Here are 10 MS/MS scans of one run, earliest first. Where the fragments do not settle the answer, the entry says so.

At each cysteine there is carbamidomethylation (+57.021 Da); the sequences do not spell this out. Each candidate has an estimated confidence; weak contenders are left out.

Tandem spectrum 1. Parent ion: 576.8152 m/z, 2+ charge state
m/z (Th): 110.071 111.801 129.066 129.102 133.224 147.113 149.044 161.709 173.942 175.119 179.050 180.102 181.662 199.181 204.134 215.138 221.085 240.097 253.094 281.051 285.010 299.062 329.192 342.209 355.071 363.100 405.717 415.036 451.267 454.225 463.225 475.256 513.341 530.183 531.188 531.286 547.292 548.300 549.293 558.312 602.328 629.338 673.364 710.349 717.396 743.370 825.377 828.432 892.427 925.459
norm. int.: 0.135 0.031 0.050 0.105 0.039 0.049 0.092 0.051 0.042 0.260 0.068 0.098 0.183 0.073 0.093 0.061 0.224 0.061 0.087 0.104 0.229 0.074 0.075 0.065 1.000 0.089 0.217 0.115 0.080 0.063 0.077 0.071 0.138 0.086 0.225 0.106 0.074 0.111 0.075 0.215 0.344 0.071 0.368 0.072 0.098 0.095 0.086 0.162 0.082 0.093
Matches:
- LLDHAATTPGR at M+1, probability 99%
Formula: C49H82N16O16 | Theoretical neutral mass: 1150.6095 Da | Organism: Mycobacterium tuberculosis | Residues whose order the peaks leave open: P9-G10
Annotated peaks: immonium H = 110.07, y1 = 175.12, a2 = 199.18, y3 = 329.19, b3 = 342.21, y8++ = 405.72, y9-H2O++ = 454.23, y9++ = 463.23, y5 = 531.29, y6 = 602.33, y7 = 673.36, y9 = 925.46

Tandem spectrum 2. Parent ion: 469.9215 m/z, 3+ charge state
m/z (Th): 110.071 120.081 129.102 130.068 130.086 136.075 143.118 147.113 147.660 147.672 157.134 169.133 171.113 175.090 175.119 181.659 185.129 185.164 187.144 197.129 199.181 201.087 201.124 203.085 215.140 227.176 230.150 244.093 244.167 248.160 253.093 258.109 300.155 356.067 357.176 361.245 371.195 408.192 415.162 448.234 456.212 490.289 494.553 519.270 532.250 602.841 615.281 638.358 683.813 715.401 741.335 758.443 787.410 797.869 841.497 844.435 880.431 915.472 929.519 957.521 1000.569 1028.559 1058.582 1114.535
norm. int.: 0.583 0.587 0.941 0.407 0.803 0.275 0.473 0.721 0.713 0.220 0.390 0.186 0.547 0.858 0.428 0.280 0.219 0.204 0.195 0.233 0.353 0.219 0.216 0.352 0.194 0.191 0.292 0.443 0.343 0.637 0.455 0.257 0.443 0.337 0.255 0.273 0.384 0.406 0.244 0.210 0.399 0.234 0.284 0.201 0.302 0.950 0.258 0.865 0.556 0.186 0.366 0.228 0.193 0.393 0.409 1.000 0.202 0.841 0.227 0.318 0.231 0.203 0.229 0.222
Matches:
- MAGFSRPGIELTK at M+1, probability 99%
Formula: C62H103N17O18S | Theoretical neutral mass: 1405.7388 Da | Organism: Mycobacterium tuberculosis | Residues whose order the peaks leave open: G3-I9
Annotated peaks: immonium F = 120.08, y1-H2O = 129.10, y1-NH3 = 130.09, y1 = 147.11, a2 = 175.09, b2 = 203.09, y2-H2O = 230.15, y2 = 248.16, internal-GIE = 300.16, y3 = 361.25, internal-GFSR = 448.23, y4 = 490.29, y11++ = 602.84, y12++ = 638.36

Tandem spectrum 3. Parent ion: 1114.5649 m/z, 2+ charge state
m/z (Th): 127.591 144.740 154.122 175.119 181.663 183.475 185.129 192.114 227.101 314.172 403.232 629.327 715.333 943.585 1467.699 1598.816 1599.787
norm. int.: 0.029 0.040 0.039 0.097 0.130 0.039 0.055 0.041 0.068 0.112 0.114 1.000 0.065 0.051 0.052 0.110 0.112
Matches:
- IAEVVSGIDRDNTLDPEVER at M+1, probability 90%
Formula: C93H155N27O36 | Theoretical neutral mass: 2226.1128 Da | Organism: Mycobacterium tuberculosis | Residues whose order the peaks leave open: I1-A2, V4-D15, P16-E17, V18-E19
Annotated peaks: y1 = 175.12, b2 = 185.13, b3 = 314.17, y3 = 403.23, y5 = 629.33, b15 = 1598.82

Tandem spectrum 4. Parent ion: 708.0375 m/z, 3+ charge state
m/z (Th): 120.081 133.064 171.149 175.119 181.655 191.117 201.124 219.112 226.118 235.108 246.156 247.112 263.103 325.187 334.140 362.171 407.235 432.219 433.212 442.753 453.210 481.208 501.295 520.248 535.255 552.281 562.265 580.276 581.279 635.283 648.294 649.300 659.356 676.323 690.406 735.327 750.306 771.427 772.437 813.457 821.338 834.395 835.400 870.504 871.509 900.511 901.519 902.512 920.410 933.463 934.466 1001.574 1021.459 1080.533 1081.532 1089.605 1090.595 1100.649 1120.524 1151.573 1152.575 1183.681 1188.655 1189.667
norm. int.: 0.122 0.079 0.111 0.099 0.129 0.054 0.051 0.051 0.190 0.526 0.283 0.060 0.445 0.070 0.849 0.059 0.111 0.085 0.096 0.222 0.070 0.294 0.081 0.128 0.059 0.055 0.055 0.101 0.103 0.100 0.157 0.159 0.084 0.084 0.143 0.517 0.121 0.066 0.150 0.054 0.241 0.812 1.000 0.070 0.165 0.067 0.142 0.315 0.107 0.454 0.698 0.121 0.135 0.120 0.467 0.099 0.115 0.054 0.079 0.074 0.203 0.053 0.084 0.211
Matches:
- RLTPYVTAVVTVADDGGSSGR at M+1, probability 90%
Formula: C90H149N27O32 | Theoretical neutral mass: 2120.0862 Da | Organism: Mycobacterium tuberculosis | Residues whose order the peaks leave open: R1-A8, G16-G20
Annotated peaks: y1 = 175.12, b7-H2O++ = 407.24, b8-H2O++ = 442.75, b9++ = 501.30, y6 = 520.25, y7 = 635.28, y8 = 750.31, b7-H2O = 813.46, y9 = 821.34, b8 = 902.51, y10 = 920.41, b9 = 1001.57, y11 = 1021.46, b10 = 1100.65, y12 = 1120.52, b11-H2O = 1183.68

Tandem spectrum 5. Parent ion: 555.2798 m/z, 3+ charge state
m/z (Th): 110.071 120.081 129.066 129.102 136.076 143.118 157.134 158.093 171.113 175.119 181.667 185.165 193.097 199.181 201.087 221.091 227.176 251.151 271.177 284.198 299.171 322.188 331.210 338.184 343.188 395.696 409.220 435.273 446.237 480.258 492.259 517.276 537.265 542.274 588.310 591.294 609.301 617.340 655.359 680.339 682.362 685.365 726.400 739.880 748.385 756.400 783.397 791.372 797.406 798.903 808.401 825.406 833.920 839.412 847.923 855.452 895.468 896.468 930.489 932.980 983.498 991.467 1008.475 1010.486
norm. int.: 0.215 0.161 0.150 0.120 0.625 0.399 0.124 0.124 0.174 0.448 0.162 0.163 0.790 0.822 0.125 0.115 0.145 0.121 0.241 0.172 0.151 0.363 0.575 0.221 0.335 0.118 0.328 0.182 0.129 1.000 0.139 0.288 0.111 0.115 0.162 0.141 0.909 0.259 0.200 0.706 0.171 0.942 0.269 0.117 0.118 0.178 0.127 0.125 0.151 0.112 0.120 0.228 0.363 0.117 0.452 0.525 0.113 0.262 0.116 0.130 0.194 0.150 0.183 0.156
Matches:
- GYLAHIAEQAEAAYR at M+1, probability 99%
Formula: C74H111N21O23 | Theoretical neutral mass: 1661.8162 Da | Organism: Mycobacterium tuberculosis | Residues whose order the peaks leave open: G1-Y2, L3-H5
Annotated peaks: immonium H = 110.07, immonium Y = 136.08, y1-NH3 = 158.09, y1 = 175.12, a2 = 193.10, internal-AE = 201.09, b2 = 221.09, internal-HI = 251.15, internal-LAH = 322.19, y2 = 338.18, y7-H2O++ = 395.70, y3 = 409.22, internal-LAHI = 435.27, y4 = 480.26, b9++ = 492.26, b5 = 542.27, y5-H2O = 591.29, y5 = 609.30, b6 = 655.36, y6 = 680.34, b7 = 726.40, y7-NH3 = 791.37, y7 = 808.40, b9 = 983.50, y9 = 1008.48

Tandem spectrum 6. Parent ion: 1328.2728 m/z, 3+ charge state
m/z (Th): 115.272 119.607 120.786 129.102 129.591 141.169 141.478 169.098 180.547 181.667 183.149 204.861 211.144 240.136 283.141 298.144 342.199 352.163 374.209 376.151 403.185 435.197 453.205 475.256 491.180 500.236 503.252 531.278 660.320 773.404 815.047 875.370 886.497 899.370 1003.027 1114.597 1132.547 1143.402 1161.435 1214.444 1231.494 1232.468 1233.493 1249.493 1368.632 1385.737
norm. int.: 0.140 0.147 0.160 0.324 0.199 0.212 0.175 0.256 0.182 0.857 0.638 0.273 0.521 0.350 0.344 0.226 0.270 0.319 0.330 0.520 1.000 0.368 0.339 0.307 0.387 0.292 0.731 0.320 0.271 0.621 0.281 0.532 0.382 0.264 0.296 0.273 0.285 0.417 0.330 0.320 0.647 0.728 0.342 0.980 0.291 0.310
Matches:
- QYGCGAHSDTTAPAGGSTPIYEPYDDGVLDIIEKPAES at M+1, probability 60%
Annotated peaks: internal-APA = 240.14, internal-PAGG = 283.14, internal-PIY = 374.21, internal-PYD = 376.15, y4 = 403.19, internal-TPIY = 475.26, b4-H2O = 491.18, internal-PIYE = 503.25, y5 = 531.28, y6 = 660.32, y7 = 773.40, y8 = 886.50, y10 = 1114.60, b11-NH3 = 1161.44, b12-H2O = 1231.49, b12-NH3 = 1232.47, b12 = 1249.49, y13 = 1385.74

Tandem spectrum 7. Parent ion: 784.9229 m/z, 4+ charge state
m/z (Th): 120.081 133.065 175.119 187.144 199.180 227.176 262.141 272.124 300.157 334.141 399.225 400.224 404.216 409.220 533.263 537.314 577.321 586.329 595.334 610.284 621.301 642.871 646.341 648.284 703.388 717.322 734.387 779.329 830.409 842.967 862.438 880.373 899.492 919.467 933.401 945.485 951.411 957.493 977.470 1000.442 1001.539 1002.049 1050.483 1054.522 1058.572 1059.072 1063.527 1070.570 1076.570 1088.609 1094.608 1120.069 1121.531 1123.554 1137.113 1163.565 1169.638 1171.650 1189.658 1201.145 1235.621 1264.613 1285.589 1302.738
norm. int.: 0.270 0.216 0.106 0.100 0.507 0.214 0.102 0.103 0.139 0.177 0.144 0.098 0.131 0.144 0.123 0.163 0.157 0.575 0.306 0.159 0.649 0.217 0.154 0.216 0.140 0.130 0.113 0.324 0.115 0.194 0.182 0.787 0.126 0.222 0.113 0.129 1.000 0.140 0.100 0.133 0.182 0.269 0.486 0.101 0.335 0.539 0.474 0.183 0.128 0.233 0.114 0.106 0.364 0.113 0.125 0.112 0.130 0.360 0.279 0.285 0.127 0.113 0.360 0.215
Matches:
- GTVALRPDAGPSWLRPLVDNVGQIPDAYR at M+3, probability 85%
Formula: C140H221N41O41 | Theoretical neutral mass: 3132.6469 Da | Organism: Mycobacterium tuberculosis | Residues whose order the peaks leave open: G1-D19, P25-D26, A27-Y28
Annotated peaks: y1 = 175.12, y3 = 409.22, y5 = 621.30, y6 = 734.39, y7 = 862.44, y8 = 919.47, b19++ = 1001.54, b19++ isotope = 1002.05, b20++ = 1058.57, b20++ isotope = 1059.07

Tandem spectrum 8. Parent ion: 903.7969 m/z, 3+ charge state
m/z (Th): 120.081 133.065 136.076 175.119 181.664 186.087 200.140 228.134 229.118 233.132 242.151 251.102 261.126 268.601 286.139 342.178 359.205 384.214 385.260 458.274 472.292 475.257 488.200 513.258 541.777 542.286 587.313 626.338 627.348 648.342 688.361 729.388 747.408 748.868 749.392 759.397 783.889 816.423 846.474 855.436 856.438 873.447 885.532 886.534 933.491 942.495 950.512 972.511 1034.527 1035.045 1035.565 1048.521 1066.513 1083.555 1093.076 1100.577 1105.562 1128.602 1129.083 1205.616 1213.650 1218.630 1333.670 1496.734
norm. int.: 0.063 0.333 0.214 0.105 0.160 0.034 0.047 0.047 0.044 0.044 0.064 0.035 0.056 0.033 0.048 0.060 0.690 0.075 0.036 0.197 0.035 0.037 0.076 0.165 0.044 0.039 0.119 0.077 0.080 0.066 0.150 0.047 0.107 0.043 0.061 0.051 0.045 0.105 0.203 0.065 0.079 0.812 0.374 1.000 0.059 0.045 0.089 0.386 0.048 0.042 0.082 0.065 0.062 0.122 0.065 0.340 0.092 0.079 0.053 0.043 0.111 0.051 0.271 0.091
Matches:
- KTVW(kyn)EVVSDGLDYIQVGQTEVPSR, probability 85%
Formula: C119H189N31O41 | Theoretical neutral mass: 2708.3657 Da | Organism: Mycobacterium tuberculosis | Residues whose order the peaks leave open: K1-E5, P22-S23
Annotated peaks: immonium Y = 136.08, y1 = 175.12, internal-GQ = 186.09, internal-QV-CO = 200.14, internal-QV = 228.13, internal-EV = 229.12, internal-IQ = 242.15, internal-DGL = 286.14, y3-NH3 = 342.18, y3 = 359.21, y4 = 458.27, y10-H2O++ = 541.78, y5 = 587.31, b5 = 648.34, y6 = 688.36, b6-H2O = 729.39, b6 = 747.41, b13++ = 748.87, y7 = 816.42, b7 = 846.47, y8-H2O = 855.44, y8 = 873.45, b8 = 933.49, y9 = 972.51, b9 = 1048.52, y10-NH3 = 1083.56, y10 = 1100.58, b10 = 1105.56, y11 = 1213.65, b11 = 1218.63, b12 = 1333.67, b13 = 1496.73

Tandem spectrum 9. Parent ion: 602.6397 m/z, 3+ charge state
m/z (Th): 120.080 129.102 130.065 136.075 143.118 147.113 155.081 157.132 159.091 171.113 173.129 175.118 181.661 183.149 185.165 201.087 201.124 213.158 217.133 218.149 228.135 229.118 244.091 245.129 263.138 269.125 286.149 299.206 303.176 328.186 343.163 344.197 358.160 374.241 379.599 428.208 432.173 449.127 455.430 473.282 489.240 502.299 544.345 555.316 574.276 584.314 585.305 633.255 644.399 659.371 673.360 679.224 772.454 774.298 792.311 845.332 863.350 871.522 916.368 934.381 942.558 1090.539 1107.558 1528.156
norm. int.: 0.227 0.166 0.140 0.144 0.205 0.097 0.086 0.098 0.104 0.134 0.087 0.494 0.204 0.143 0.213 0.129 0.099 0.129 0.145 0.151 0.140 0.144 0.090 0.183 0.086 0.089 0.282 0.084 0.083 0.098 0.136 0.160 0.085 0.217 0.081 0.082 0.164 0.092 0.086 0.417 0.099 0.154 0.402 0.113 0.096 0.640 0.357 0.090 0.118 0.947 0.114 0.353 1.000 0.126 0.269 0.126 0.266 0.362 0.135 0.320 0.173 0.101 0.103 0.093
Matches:
- TEM(ox)ADDLAAVLDGLGVAK at M+1, probability 99%
Formula: C76H129N19O29S | Theoretical neutral mass: 1803.8924 Da | Organism: Mycobacterium tuberculosis | Residues whose order the peaks leave open: T1-D6, G13-L14, G15-V16
Annotated peaks: y1-H2O = 129.10, internal-AV-CO = 143.12, y1 = 147.11, internal-AV = 171.11, internal-VL-CO = 185.17, y2-NH3 = 201.12, internal-VL = 213.16, y2 = 218.15, internal-GLG = 228.14, internal-DL = 229.12, y3-H2O = 299.21, internal-VLD = 328.19, internal-DGLG = 343.16, y4 = 374.24, y6 = 544.35, y7 = 659.37, b6 = 679.22, y8 = 772.45, b7-H2O = 774.30, b7 = 792.31, b8-H2O = 845.33, b8 = 863.35, y9 = 871.52, b9-H2O = 916.37, b9 = 934.38, y10 = 942.56

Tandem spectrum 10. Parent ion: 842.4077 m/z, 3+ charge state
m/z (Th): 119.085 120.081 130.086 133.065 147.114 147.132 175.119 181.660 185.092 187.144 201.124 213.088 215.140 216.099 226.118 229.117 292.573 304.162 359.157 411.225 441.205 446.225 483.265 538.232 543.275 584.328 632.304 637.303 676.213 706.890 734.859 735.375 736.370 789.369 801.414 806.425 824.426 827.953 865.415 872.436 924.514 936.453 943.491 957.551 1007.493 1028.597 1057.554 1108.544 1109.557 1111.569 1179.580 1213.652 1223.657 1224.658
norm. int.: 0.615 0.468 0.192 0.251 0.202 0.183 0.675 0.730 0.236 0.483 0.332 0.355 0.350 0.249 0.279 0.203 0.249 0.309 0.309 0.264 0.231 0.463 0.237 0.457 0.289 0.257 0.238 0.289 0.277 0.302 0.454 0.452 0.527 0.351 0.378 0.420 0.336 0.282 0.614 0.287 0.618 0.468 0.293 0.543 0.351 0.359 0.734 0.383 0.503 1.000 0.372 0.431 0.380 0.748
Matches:
- DLTAAANQTSAAMVATAAEVVSM(ox)ER at M+1, probability 99%
Formula: C102H174N30O40S2 | Theoretical neutral mass: 2523.1945 Da | Organism: Mycobacterium tuberculosis | Residues whose order the peaks leave open: D1-L2, T3-A6, N7-V14, S22-M23
Annotated peaks: y1 = 175.12, a2 = 201.12, b2 = 229.12, y2 = 304.16, y4 = 538.23, b6 = 543.28, y5 = 637.30, y6 = 736.37, y7-CH4SO = 801.41, y7 = 865.42, y8 = 936.45, y9-CH4SO = 943.49, y9 = 1007.49, y10 = 1108.54, y10 isotope = 1109.56, y11 = 1179.58

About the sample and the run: Sample origin: Mycobacterium tuberculosis H37Rv. The study uses induction of the ribosome-stalling toxin VapC4 in Mycobacterium tuberculosis to find newly synthesized proteins and help annotate open reading frames. A vapC4 expression plasmid was induced (or not) with anhydrotetracycline in a parental strain and a vapBC4 deletion strain, and nascent proteins were labelled and enriched. Cultures induced with anhydrotetracycline 36 h, labelled with azidohomoalanine 12 h; newly synthesized proteins captured on alkyne click-chemistry resin, on-column trypsin digestion; label-free LC-MS/MS on Orbitrap Eclipse. The sample was digested using trypsin. The peptides were measured on Orbitrap Eclipse.